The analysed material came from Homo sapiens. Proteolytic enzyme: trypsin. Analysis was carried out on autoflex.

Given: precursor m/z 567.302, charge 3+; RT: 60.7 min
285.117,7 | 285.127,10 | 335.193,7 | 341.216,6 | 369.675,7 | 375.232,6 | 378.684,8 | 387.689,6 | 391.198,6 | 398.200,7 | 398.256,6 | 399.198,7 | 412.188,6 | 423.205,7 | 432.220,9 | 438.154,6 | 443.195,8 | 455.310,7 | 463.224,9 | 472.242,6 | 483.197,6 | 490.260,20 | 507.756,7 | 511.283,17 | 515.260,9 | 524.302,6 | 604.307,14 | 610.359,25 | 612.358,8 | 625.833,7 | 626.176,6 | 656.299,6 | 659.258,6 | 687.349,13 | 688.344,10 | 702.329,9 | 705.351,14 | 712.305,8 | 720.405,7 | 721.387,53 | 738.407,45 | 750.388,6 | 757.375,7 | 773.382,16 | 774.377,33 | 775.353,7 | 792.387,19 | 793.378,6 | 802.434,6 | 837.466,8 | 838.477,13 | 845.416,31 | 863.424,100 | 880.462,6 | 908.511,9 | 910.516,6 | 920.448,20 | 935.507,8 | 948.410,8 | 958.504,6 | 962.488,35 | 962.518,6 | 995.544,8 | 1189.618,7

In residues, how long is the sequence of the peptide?
15 residues long.

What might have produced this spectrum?
* KFDVNTSAVQVLIEH, almost certain

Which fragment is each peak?
863.424  b8+
721.387  y6-NH3+
738.407  y6+
962.488  b9+
774.377  b7-H2O+
845.416  b8-H2O+
610.359  y5+
490.260  b4+
792.387  b7+
511.283  y4+
705.351  b6+
604.307  b5+
687.349  b6-H2O+
688.344  b6-NH3+
432.220  b8++
908.511  y8+
837.466  y7+
995.544  y9+
720.405  y6-H2O+
775.353  b7-NH3+
285.117  y2+
423.205  b8-H2O++
398.200  y3+
1189.618  b11+
387.689  b7-H2O++
341.216  int. QVL
391.198  b3+

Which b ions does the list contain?
b3, b4, b5, b6, b7, b8, b9 and b11.

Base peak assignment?
Assignment for m/z 863.424: b8+, i.e. the first 8 residues (KFDVNTSA), charge 1+.

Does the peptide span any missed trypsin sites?
1 left uncut: after K1.